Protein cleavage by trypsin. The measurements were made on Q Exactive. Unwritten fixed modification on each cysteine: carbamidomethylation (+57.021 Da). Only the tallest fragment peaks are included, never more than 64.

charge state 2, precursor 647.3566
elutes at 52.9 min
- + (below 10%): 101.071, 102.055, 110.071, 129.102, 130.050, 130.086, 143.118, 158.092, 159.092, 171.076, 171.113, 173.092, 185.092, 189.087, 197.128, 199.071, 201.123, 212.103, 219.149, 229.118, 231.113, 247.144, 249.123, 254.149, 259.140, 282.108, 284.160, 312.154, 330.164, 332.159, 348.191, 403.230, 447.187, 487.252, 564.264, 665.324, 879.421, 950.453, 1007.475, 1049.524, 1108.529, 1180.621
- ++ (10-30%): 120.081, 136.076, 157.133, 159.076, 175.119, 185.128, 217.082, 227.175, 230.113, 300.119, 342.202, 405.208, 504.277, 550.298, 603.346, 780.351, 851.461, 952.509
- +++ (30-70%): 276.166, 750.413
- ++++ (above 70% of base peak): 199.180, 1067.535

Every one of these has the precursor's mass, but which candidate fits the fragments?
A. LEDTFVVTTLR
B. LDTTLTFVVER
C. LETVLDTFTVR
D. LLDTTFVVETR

Answer: D

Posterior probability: 0.99
Peaks accounted for: 175.119 y(1), 276.166 y(2), 405.208 y(3), 504.277 y(4), 603.346 y(5), 750.413 y(6), 851.461 y(7), 952.509 y(8), 1067.535 y(9), 1180.621 y(10), 227.175 b(2), 342.202 b(3), 158.092 y(1)-NH3, 259.140 y(2)-NH3, 487.252 y(4)-NH3, 1049.524 y(9)-H2O, 199.180 a(2), 189.087 internal-DT-CO, 199.071 internal-DT-H2O, 201.123 internal-LD-CO, 217.082 internal-DT, 219.149 internal-FV-CO, 229.118 internal-LD, 231.113 internal-TF-H2O, 247.144 internal-FV, 249.123 internal-TF, 312.154 internal-LDT-H2O, 330.164 internal-LDT, 348.191 internal-TFV, 102.055 immonium E, 120.081 immonium F